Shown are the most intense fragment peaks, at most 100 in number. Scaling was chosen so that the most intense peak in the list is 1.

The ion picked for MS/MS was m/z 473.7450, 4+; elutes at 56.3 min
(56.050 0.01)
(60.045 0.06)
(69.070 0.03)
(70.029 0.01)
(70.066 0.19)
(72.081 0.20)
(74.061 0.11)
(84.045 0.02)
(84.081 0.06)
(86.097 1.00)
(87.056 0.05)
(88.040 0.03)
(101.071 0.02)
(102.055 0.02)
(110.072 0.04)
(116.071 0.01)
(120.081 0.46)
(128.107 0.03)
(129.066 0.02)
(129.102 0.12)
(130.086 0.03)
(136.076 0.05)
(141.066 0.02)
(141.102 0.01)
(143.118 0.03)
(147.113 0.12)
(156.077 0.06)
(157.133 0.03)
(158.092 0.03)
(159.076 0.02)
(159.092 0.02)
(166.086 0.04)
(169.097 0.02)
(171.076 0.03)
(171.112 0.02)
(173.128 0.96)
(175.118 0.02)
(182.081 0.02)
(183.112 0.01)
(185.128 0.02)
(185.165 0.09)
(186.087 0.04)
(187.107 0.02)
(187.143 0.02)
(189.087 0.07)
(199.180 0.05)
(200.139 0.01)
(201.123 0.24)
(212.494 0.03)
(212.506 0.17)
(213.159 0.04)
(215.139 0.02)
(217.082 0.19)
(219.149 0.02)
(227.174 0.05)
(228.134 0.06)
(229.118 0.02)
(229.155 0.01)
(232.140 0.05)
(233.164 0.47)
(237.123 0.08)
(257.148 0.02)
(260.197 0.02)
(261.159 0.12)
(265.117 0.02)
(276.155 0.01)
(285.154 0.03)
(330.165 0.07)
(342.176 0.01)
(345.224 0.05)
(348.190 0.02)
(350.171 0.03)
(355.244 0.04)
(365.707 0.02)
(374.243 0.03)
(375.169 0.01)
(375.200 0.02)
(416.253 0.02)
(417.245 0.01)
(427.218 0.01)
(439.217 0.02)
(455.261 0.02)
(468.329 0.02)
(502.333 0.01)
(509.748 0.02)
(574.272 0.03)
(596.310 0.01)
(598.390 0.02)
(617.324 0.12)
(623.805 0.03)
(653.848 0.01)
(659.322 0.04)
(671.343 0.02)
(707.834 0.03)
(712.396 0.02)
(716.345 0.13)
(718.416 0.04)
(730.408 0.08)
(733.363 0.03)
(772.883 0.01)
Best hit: SIFINAVEHGGKAEYEK
Reliability: almost certain
Modifications: none | Chemical formula: C85H130N22O27 | Calculated monoisotopic mass: 1890.9476 Da | Explained intensity: 68% | Protein: Aminopeptidase 2 (CNAG_04009, J9VLP9) | Residues: 847-863 | Protein's organism: Cryptococcus neoformans | Measured neutral mass: 1890.951 Da
Fragment ions: 147.11 y1; 74.06 y1 2+; 276.16 y2; 439.22 y3; 509.75 y9 2+; 574.27 y10 2+; 623.81 y11 2+; 659.32 y12 2+; 716.35 y13 2+; 772.88 y14 2+; 201.12 b2; 348.19 b3; 129.10 y1-H2O; 130.09 y1-NH3; 707.83 y13-NH3 2+; 183.11 b2-H2O; 653.85 b13-H2O 2+; 60.05 a1; 173.13 a2; 143.12 int. AV-CO; 158.09 int. NA-CO; 171.11 int. AV; 186.09 int. NA; 200.14 int. KA; 228.13 int. IN; 229.12 int. VE; 233.16 int. IF-CO; 261.16 int. IF; 285.15 int. NAV; 374.24 int. IFI; 375.20 int. FIN; 72.08 immonium V; 84.05 immonium E-H2O; 84.08 immonium K-NH3; 86.10 immonium L/I; 87.06 immonium N; 102.06 immonium E; 110.07 immonium H; 120.08 immonium F; 136.08 immonium Y

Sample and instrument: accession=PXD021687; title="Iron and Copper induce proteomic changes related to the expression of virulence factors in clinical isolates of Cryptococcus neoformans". The sample comes from Cryptococcus neoformans VNI. Sample details: strain: clinical isolate 2807 (VNI); material: cytoplasmic protein extract of yeast cells; medium: minimal medium. Digested with trypsin. The peptides were measured on Q Exactive HF.